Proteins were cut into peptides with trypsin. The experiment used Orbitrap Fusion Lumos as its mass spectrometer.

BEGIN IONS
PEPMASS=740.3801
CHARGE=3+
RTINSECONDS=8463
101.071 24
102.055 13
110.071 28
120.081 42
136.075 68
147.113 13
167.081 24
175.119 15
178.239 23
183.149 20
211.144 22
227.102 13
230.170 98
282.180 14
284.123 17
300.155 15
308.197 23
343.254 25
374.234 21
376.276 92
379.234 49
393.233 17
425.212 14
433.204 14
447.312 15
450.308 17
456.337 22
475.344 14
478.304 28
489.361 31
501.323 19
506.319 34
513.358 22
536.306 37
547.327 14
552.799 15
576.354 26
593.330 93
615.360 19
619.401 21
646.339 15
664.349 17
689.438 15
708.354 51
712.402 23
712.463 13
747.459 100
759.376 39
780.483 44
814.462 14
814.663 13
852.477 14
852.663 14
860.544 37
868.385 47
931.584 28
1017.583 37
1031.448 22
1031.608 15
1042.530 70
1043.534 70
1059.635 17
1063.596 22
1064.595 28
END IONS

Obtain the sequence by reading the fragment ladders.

Precursor: m/z 740.3801; charge: 3+; neutral mass: 2218.118 Da.

Reading from the C-terminal end, the y series starts at water plus a proton (19.018):
y1 376.276: +357.258 = K(+229.16)
y2 536.306: +160.030 = C(+57.02)
y4 708.354: +172.048 = tentatively D + G, order unknown
y5 868.385: +160.031 = C(+57.02)
y6 1031.448: +163.063 = Y
Final y -> MH+: 1187.68 = residues not identified by this step

b ions: N-terminus first, starting mass one proton (1.007):
b1 393.233: +392.226 = Y with the terminal +229.16
b2 506.319: +113.086 = L/I
b3 619.401: +113.082 = L/I
b4 747.459: +128.058 = Q
b5 860.544: +113.085 = L/I
b6 931.584: +71.040 = A
b7 1059.635: +128.051 = Q

Joining the ladders at b 1059.635 and y 1031.448: 129.05 = E

Result: [+229.1629]-YLLQLAQEYC[+57.0215][172.048]C[+57.0215]K[+229.1629], incomplete where a mass is shown. Each L may be isoleucine.

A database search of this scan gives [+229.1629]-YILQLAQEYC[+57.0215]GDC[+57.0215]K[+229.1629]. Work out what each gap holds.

The gap of 172.048 is GD, calculated 172.048.
The peptide's calculated mass is 2218.117 Da.

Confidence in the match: almost certain
Peaks accounted for: imm(Q) at 101.071 | imm(E) at 102.055 | imm(Y) at 136.075 | tag ion at 230.170 | y1 at 376.276 | b1 at 393.233 | b2 at 506.319 | y2 at 536.306 | b3 at 619.401 | y4 at 708.354 | b4 at 747.459 | b5 at 860.544 | y5 at 868.385 | b6 at 931.584 | y6 at 1031.448 | b7 at 1059.635